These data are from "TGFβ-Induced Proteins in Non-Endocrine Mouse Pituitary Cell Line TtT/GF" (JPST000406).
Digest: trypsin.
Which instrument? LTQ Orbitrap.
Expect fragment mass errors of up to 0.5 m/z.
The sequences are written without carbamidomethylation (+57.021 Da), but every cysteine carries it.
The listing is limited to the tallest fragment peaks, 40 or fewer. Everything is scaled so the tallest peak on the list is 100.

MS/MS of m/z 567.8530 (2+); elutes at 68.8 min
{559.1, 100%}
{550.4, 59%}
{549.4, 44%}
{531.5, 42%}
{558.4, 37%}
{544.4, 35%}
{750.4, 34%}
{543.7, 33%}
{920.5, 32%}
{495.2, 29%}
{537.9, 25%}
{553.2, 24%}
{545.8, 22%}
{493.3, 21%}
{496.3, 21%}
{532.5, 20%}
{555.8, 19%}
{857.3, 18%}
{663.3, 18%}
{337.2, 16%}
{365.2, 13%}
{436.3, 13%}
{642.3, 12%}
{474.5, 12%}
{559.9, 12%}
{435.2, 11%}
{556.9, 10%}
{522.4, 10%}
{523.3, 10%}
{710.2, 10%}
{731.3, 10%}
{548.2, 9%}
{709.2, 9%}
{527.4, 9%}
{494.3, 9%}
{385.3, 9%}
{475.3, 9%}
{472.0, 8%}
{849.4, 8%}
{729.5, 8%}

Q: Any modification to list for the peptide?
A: Yes, the peptide is modified: a heavy SILAC label on R12.

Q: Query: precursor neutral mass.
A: Computed: 1133.691 Da. Method: (m/z − 1.00728) × 2.

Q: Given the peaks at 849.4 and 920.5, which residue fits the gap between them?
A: Spacing 71.1 -> alanine (A), residue mass 71.0.

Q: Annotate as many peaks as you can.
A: 337.2 -> y3, 436.3 -> y4, 493.3 -> y5, 663.3 -> y7, 750.4 -> y8, 849.4 -> y9, 920.5 -> y10, 385.3 -> b4, 642.3 -> b7, 559.1 -> prec-H2O++, 494.3 -> y5 iso1

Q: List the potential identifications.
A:
- TLAVSGLGVVGR(+6.02) (prob. 99%)

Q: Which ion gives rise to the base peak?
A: The annotation at m/z 559.1 is prec-H2O++, which stands for the whole peptide after loss of water.

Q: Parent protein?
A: DNA topoisomerase 2-alpha (Top2a, Q01320), residues 466 to 477.